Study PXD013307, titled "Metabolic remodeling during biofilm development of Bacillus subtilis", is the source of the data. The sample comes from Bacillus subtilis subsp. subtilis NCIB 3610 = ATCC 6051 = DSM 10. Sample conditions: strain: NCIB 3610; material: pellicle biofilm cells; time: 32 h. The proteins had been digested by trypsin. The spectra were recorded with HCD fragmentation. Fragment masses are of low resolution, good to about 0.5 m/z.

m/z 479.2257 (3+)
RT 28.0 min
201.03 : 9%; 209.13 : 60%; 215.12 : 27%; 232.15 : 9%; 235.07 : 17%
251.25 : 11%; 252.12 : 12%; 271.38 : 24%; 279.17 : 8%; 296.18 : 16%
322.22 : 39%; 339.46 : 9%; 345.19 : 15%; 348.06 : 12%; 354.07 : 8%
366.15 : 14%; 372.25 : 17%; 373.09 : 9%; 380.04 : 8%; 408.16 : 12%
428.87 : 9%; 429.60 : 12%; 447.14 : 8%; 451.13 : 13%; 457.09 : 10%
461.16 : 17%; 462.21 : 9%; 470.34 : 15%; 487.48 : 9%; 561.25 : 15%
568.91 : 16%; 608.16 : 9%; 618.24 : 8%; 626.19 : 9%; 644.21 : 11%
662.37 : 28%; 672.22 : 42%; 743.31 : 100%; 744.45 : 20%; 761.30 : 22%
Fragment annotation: 322.22: y2; 672.22: y5; 429.60: y7^2; 487.48: y8^2; 568.91: y9^2
Candidate sequences:
- DAIYDSVNVHM[+15.9949]R (99%)
Modifications: oxidation on M11
Theoretical neutral mass: 1434.6562 Da
Intensity explained: 17%
Bonds covered: 5 of 11
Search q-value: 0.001
Protein match: Asparagine synthetase [glutamine-hydrolyzing] 1 (asnB, P54420)
Position in protein: 243-254
Precursor neutral mass: 1434.655 Da